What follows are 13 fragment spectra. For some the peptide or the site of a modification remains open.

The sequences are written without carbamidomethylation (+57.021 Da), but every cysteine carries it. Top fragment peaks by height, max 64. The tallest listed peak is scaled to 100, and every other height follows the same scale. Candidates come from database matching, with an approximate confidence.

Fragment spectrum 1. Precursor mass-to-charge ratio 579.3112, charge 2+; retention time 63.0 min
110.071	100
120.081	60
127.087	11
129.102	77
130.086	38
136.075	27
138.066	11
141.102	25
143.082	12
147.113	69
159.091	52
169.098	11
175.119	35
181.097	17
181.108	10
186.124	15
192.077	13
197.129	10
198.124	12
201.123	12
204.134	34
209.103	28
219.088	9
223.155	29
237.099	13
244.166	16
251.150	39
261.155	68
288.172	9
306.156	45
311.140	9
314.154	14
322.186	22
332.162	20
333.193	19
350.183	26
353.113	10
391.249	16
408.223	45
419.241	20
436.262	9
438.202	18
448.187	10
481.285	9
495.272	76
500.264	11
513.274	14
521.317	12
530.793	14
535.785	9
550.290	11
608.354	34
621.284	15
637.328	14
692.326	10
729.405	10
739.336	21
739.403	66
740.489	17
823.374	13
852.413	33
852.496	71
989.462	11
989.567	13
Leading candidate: PAHLMSLFGGK
Est. probability: 99%
Close rivals: nothing close
Assignments:
Imm-H: 110.071
Imm-F: 120.081
y1-H2O: 129.102
y1-NH3: 130.086
a2: 141.102
y1: 147.113
b2: 169.098
y2-H2O: 186.124
y2: 204.134
y3: 261.155
b3: 306.156
internal LMS-H2O: 314.154
internal AHL: 322.186
internal LMS: 332.162
a4: 391.249
y4: 408.223
b4: 419.241
y9^2: 495.272
y5: 521.317
y10^2: 530.793
b5: 550.290

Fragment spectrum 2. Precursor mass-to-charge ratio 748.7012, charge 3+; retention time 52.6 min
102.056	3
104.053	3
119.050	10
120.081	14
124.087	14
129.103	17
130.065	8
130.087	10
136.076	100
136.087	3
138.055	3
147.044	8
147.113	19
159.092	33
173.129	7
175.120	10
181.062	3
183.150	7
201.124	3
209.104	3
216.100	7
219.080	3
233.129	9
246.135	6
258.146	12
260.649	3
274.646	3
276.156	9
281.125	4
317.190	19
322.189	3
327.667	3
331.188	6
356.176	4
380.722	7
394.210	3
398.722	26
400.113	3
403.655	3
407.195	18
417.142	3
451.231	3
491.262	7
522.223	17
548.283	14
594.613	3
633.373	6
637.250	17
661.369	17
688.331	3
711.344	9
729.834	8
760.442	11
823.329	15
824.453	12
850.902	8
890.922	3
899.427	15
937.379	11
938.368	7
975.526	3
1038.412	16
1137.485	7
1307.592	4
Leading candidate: (ac)-LKYPIEHGIITNWDDMEK
Est. probability: 90%
Close rivals: nothing close
Assignments:
Imm-E: 102.056
Imm-M: 104.053
y1-H2O: 129.103
y1-NH3: 130.087
Imm-Y: 136.076
y1: 147.113
Imm-W: 159.092
internal TN: 216.100
y2-H2O: 258.146
y2: 276.156
y6-NH3^2: 403.655
y3: 407.195
internal WDD: 417.142
y4: 522.223
y5: 637.250
y12^2: 729.834
y6: 823.329
y14^2: 850.902
y15-NH3^2: 890.922
y15^2: 899.427
y7: 937.379
y8: 1038.412

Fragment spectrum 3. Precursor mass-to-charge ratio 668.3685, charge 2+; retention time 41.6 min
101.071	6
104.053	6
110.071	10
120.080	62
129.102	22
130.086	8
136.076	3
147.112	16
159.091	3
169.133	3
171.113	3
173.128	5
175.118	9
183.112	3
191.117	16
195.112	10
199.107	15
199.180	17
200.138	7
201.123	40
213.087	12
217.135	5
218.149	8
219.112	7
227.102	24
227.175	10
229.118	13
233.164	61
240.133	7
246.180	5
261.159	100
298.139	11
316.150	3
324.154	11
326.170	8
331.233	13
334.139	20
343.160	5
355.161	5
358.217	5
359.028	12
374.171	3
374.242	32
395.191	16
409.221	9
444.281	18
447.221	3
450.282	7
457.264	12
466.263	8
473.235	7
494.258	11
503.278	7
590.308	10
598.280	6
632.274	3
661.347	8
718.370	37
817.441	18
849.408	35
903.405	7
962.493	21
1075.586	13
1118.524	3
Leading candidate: IFIIMGASGDLAK
Est. probability: 99%
Close rivals: nothing close
Assignments:
Imm-M: 104.053
Imm-F: 120.080
y1-H2O: 129.102
y1-NH3: 130.086
y1: 147.112
internal II-CO: 199.180
y2-H2O: 200.138
y2-NH3: 201.123
y2: 218.149
internal II: 227.175
internal DL: 229.118
a2: 233.164
b2: 261.159
y3: 331.233
internal IIM: 358.217
b3: 374.242
y10-NH3^2: 473.235
y5: 503.278
y6: 590.308
y7: 661.347
y8: 718.370
y9: 849.408
y10: 962.493
y11: 1075.586

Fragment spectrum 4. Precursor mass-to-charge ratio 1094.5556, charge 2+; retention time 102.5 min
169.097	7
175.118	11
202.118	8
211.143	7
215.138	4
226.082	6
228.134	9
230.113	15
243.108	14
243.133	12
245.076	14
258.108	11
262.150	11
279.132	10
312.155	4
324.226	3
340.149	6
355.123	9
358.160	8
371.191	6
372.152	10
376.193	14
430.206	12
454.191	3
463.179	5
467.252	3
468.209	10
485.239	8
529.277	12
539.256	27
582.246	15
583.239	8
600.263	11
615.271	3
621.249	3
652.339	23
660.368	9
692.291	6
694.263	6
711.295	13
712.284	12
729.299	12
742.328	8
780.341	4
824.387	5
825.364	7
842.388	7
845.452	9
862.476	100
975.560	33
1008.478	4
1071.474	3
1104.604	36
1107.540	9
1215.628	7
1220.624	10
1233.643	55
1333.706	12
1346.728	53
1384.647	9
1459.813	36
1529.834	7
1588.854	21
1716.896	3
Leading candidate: EDLNQELLEELPILYNSR
Est. probability: 99%
Close rivals: nothing close
Assignments:
y1: 175.118
internal LP: 211.143
internal EL-CO: 215.138
internal LN: 228.134
internal QE-CO: 230.113
internal NQ: 243.108
internal EL: 243.133
b2: 245.076
internal QE: 258.108
y2: 262.150
internal LPI: 324.226
b3-H2O: 340.149
b3: 358.160
internal QEL: 371.191
internal NQE: 372.152
y3: 376.193
b4-H2O: 454.191
y4: 539.256
b5-H2O: 582.246
b5-NH3: 583.239
b5: 600.263
y5: 652.339
b6-H2O: 711.295
b6: 729.299
b7-NH3: 825.364
b7: 842.388
y7-NH3: 845.452
y7: 862.476
y8: 975.560
y9: 1104.604
y10-H2O: 1215.628
y10: 1233.643
y11: 1346.728
y12: 1459.813
y13: 1588.854

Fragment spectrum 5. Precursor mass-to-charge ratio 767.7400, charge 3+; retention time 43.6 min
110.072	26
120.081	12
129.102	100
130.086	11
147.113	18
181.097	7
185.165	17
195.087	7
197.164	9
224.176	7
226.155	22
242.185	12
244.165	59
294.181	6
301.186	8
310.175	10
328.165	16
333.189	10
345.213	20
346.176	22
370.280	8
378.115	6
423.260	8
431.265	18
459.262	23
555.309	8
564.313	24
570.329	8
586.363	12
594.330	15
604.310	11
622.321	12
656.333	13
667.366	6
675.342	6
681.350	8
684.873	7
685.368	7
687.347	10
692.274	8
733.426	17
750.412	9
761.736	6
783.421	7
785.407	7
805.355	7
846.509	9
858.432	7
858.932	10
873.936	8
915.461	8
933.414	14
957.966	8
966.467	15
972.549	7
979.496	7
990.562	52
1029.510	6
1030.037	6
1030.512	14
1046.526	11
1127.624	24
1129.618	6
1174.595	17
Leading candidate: KLKGEMMDLQHGSLFLQTPK
Est. probability: 99%
Close rivals: nothing close
Assignments:
Imm-H: 110.072
Imm-F: 120.081
y1-H2O: 129.102
y1-NH3: 130.086
y1: 147.113
internal HG: 195.087
b2-H2O: 224.176
y2-H2O: 226.155
b2: 242.185
y2: 244.165
y3: 345.213
b3: 370.280
internal MMD: 378.115
y10-H2O^2: 555.309
y10^2: 564.313
y5: 586.363
b11^2: 656.333
y12^2: 684.873
y12^2+i: 685.368
y18^3: 687.347
y6: 733.426
prec-H2O^3: 761.736
y7: 846.509
b15^2: 858.432
b15^2+i: 858.932
y17-NH3^2: 957.966
y17^2: 966.467
y9-H2O: 972.549
y9: 990.562
b18^2: 1029.510
y18^2: 1030.512
b9: 1046.526
y10: 1127.624
b10: 1174.595

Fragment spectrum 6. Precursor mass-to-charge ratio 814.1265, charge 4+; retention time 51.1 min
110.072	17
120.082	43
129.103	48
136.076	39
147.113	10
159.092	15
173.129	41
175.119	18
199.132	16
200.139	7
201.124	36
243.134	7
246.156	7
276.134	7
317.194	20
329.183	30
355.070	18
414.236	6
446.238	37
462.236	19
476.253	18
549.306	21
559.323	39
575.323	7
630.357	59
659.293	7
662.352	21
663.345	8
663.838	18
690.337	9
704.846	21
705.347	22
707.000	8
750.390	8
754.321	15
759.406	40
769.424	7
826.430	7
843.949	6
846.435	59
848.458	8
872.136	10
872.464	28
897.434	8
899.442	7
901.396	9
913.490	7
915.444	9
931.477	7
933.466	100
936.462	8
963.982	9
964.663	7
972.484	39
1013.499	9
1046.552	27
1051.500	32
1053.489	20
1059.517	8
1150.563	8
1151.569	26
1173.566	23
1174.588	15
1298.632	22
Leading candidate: (carb)-KVDEFPLCGHMVSDEYEQLSSEALEAAR
Est. probability: 90%
Close rivals: nothing close
Assignments:
Imm-H: 110.072
Imm-F: 120.082
Imm-Y: 136.076
internal LS-CO: 173.129
y1: 175.119
internal LS: 201.124
internal LE: 243.134
y2: 246.156
y3: 317.194
internal QLS: 329.183
y4: 446.238
y5: 559.323
y6: 630.357
y7: 759.406
y8: 846.435
b7: 872.464
y9: 933.466
y10: 1046.552

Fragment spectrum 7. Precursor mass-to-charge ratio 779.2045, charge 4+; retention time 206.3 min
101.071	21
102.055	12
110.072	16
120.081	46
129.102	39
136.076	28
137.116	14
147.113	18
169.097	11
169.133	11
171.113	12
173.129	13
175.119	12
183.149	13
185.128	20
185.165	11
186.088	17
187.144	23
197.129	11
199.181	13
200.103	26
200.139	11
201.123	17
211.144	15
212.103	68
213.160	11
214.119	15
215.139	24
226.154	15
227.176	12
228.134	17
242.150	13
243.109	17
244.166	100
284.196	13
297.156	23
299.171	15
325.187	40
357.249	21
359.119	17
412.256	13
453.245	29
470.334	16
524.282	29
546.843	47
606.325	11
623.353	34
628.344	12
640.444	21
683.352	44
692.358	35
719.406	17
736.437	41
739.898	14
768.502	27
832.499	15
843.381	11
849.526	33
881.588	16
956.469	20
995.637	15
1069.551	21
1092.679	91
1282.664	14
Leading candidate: NDEELNKLLGGVTIAQGGVLPNIQAVLLPK
Est. probability: 90%
Close rivals: nothing close
Assignments:
Imm-Q: 101.071
Imm-E: 102.055
y1-H2O: 129.102
y1: 147.113
internal GGV: 214.119
y2-H2O: 226.154
internal LGG: 228.134
internal QGG: 243.109
y2: 244.166
internal LLG: 284.196
internal QAV: 299.171
internal LPN: 325.187
y3: 357.249
b3: 359.119
internal IQAV: 412.256
internal PNIQ: 453.245
y4: 470.334
internal PNIQA: 524.282
y10^2: 546.843
internal PNIQAV: 623.353
y6: 640.444
b13-H2O^2: 683.352
b13^2: 692.358
b14-H2O^2: 739.898
y7: 768.502
b7: 843.381
y8: 881.588
b8: 956.469
b9: 1069.551
y10: 1092.679
b12: 1282.664

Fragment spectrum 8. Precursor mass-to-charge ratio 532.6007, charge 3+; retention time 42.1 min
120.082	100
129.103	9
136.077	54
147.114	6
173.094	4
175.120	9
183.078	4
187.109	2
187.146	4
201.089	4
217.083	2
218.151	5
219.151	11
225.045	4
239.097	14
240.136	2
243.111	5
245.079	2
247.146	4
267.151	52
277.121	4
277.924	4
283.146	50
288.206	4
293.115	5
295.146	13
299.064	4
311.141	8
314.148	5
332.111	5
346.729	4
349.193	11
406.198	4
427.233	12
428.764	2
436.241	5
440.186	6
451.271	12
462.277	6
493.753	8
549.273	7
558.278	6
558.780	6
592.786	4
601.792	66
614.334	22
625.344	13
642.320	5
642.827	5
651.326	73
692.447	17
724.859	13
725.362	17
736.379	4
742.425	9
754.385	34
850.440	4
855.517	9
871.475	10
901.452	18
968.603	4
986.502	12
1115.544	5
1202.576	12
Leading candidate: FFVSEDEKYYLR
Est. probability: 99%
Close rivals: nothing close
Assignments:
Imm-F: 120.082
Imm-Y: 136.077
y1: 175.120
internal VS: 187.109
internal SE: 217.083
internal FV-CO: 219.151
internal ED: 245.079
internal FV: 247.146
a2: 267.151
y2: 288.206
b2: 295.146
internal SED: 332.111
y6-H2O^2: 427.233
y6^2: 436.241
y3: 451.271
y7^2: 493.753
y8-H2O^2: 549.273
y8^2: 558.278
y8^2+i: 558.780
y9-H2O^2: 592.786
y9^2: 601.792
y4: 614.334
y10-H2O^2: 642.320
y10-H2O^2+i: 642.827
y10^2: 651.326
y11^2: 724.859
y11^2+i: 725.362
y5: 742.425
y6: 871.475
y7: 986.502
y8: 1115.544
y9: 1202.576

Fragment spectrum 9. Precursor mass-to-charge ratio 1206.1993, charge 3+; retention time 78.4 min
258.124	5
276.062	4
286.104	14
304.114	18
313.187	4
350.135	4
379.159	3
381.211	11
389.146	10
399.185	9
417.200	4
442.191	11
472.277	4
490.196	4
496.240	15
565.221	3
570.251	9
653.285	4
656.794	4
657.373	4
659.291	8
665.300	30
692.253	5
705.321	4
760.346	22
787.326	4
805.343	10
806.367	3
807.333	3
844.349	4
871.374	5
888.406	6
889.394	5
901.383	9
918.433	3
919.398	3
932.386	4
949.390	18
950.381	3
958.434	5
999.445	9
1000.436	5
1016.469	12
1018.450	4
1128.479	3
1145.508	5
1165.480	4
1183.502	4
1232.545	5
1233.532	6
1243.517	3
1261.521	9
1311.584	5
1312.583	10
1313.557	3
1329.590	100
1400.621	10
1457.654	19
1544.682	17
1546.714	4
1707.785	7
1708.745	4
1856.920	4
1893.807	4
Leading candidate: SDTICDLGGVNELANYGEYSGAPSEQQTYDYAK picked at isotope +1
Est. probability: 85%
Close rivals: none of these [15%]
Assignments:
internal CD: 276.062
b3-H2O: 286.104
b3: 304.114
internal YGE: 350.135
internal YSGA: 379.159
y3: 381.211
internal ICD: 389.146
b4-H2O: 399.185
b4: 417.200
internal PSEQ: 442.191
internal DTIC: 490.196
y4: 496.240
internal PSEQQ: 570.251
y11-NH3^2: 656.794
y5: 659.291
y11^2: 665.300
b6: 692.253
y6: 760.346
b7-H2O: 787.326
b7: 805.343
b8-H2O: 844.349
y7-NH3: 871.374
y7: 888.406
b9-H2O: 901.383
y8-NH3: 999.445
b10-H2O: 1000.436
y8: 1016.469
b10: 1018.450
y9-NH3: 1128.479
y9: 1145.508
y10: 1232.545
y22-H2O^2: 1233.532
b12-H2O: 1243.517
b12: 1261.521
y11-H2O: 1311.584
y11-NH3: 1312.583
y11: 1329.590
y12: 1400.621
y13: 1457.654
y14: 1544.682
y17: 1893.807

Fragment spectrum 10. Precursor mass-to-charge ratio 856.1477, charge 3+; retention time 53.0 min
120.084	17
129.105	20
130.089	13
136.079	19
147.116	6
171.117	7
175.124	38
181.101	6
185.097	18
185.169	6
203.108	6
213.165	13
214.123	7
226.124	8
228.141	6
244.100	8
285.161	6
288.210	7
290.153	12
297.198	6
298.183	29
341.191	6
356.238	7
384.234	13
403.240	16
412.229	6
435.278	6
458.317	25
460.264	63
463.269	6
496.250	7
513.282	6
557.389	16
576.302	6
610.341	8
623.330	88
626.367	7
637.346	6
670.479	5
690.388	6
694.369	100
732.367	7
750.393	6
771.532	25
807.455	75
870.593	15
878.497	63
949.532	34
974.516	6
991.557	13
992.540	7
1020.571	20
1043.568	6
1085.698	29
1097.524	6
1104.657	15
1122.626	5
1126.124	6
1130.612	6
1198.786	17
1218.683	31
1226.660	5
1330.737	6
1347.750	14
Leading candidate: (ac)-IAGLNVLRIINEPTAAAIAYGLDR
Est. probability: 60%
Close rivals: none of these [40%]
Assignments: nothing assigned

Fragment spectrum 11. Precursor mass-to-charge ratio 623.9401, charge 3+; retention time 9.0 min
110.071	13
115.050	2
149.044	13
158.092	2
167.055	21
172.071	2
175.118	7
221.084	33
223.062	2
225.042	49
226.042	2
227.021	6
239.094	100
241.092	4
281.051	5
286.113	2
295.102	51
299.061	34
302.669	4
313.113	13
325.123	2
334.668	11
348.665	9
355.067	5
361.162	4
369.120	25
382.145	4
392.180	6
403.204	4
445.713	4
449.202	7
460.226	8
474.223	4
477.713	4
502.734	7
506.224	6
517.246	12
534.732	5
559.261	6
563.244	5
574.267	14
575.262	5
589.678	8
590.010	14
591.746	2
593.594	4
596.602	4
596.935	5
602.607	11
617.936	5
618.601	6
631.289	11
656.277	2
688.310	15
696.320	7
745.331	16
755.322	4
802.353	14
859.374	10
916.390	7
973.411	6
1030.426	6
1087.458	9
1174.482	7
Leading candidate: M(ox)GRPTHSGGGGGGGGGGGGGGGGR
Est. probability: 99%
Close rivals: nothing close
Assignments:
Imm-H: 110.071
y1-NH3: 158.092
internal GGG: 172.071
y1: 175.118
b6^2: 348.665
b3: 361.162
b7^2: 392.180
y5: 403.204
b9^2: 449.202
y6: 460.226
b10^2: 477.713
b11^2: 506.224
y7: 517.246
b12^2: 534.732
b5: 559.261
b13^2: 563.244
y8: 574.267
prec-CH4SO^3: 602.607
prec-H2O^3: 617.936
y9: 631.289
y19^2: 656.277
y10: 688.310
b6: 696.320
y11: 745.331
y21^2: 755.322
y12: 802.353
y13: 859.374
y14: 916.390
y15: 973.411
y16: 1030.426
y17: 1087.458
y18: 1174.482

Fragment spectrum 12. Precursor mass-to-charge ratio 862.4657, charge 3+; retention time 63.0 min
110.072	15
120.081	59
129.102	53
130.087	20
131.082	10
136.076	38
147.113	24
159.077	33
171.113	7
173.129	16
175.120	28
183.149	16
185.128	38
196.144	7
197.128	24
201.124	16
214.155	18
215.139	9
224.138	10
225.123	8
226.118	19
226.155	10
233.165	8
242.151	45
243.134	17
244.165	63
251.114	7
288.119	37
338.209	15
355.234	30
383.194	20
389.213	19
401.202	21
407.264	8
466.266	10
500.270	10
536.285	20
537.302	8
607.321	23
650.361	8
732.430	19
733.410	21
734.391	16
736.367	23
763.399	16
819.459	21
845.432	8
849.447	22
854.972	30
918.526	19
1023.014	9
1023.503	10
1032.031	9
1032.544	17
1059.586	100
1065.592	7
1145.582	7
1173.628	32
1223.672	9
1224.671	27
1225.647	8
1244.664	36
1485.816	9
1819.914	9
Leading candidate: SITGELEKQ(deam)LLQANPILEAFGNAK
Est. probability: 70%
Close rivals: SITGELEKQLLQ(deam)ANPILEAFGNAK [15%]; none of these [15%]
Same sequence; the site is what is uncertain.
Assignments for the first candidate:
Imm-F: 120.081
y1-H2O: 129.102
y1-NH3: 130.087
y1: 147.113
a2: 173.129
b2: 201.124
internal TGE: 288.119
internal LLQ: 355.234
y4: 389.213
internal ITGE: 401.202
internal ELEK: 500.270
y5: 536.285
y6: 607.321
y7: 736.367
y8: 849.447
y10: 1059.586
y11: 1173.628
y12: 1244.664
y14: 1485.816

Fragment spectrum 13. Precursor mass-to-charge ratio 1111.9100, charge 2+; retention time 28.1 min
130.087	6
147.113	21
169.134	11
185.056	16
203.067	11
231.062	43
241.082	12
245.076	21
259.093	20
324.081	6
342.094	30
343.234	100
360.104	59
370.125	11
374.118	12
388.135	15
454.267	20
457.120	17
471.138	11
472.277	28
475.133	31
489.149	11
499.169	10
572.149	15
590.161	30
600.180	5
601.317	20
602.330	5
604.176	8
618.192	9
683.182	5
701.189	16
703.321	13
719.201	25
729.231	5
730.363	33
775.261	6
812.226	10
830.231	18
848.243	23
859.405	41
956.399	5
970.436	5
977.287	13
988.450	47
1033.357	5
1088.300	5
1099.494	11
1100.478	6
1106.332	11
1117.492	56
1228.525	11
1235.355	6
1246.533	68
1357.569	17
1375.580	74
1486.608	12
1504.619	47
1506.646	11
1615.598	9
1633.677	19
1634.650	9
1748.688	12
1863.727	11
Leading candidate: DDEDDEEEEEEEEEEPVK
Est. probability: 99%
Close rivals: nothing close
Assignments:
y1-NH3: 130.087
y1: 147.113
a2: 203.067
b2: 231.062
internal EE-H2O: 241.082
internal DE: 245.076
internal EE: 259.093
b3-H2O: 342.094
y3: 343.234
b3: 360.104
internal EEE-H2O: 370.125
internal DEE: 374.118
internal EEE: 388.135
y4-H2O: 454.267
b4-H2O: 457.120
y4: 472.277
b4: 475.133
internal EDDE: 489.149
b5-H2O: 572.149
b5: 590.161
y5: 601.317
b6-H2O: 701.189
b6: 719.201
y6: 730.363
b7-H2O: 830.231
b7: 848.243
y7: 859.405
y8-H2O: 970.436
b8: 977.287
y8: 988.450
b9: 1106.332
y9: 1117.492
y10-H2O: 1228.525
y10: 1246.533
y11-H2O: 1357.569
y11: 1375.580
y12-H2O: 1486.608
y12: 1504.619
y14: 1748.688
y15: 1863.727

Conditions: The sample originates from Homo sapiens. Fragmentation | HCD.